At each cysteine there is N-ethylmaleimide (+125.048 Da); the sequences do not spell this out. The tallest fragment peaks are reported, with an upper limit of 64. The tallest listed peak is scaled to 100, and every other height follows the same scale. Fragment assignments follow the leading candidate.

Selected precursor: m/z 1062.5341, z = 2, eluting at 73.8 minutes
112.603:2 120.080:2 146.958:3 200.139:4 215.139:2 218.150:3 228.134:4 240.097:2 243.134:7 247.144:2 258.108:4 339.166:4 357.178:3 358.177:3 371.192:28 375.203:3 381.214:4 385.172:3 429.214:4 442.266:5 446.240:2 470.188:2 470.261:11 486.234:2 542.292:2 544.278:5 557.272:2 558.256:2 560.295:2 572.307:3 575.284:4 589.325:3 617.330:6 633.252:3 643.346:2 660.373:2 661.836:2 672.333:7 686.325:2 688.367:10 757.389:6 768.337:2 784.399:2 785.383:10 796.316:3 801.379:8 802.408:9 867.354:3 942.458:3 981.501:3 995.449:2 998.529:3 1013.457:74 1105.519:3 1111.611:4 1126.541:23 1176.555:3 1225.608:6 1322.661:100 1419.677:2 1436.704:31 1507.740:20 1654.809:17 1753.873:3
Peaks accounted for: 218.150 (y2); 381.214 (y3); 544.278 (y4); 672.333 (y6); 801.379 (y7); 1013.457 (y9); 1126.541 (y10); 1225.608 (y11); 1322.661 (y12); 661.836 (y12^2); 1436.704 (y13); 1507.740 (y14); 1654.809 (y15); 1753.873 (y16); 243.134 (b2); 371.192 (b3); 470.261 (b4); 617.330 (b5); 688.367 (b6); 802.408 (b7); 998.529 (b9); 1111.611 (b10); 200.139 (y2-18); 995.449 (y9-18); 1419.677 (y13-17); 784.399 (b7-18); 785.383 (b7-17); 981.501 (b9-17); 215.139 (a2); 442.266 (a4); 660.373 (a6); 228.134 (internal QV); 240.097 (internal EQ-18); 247.144 (internal VF); 258.108 (internal EQ); 339.166 (internal EQV-18); 357.178 (internal EQV); 375.203 (internal QVF); 446.240 (internal QVFA); 470.188 (internal PDEGA); 633.252 (internal PDEGAY); 120.080 (F immonium)
Matches:
#1 LEQVFANPVLPDEGAYYAK | confident
Modified residues: none
Theoretical neutral mass: 2123.0575 Da
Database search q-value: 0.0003
Observed mass: 2123.054 Da

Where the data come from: The study covers Yarrowia lipolytica and Rhodotorula toruloides. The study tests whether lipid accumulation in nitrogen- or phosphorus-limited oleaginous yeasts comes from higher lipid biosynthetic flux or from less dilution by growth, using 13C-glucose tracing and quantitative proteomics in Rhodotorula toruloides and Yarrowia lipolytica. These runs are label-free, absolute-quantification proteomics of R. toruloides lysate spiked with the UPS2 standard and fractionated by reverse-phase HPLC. Sample conditions: strain: IFO0880; material: cells; method: label-free data-dependent acquisition, Orbitrap Fusion Lumos. For digestion, trypsin was used. The peptide ions were fragmented by HCD.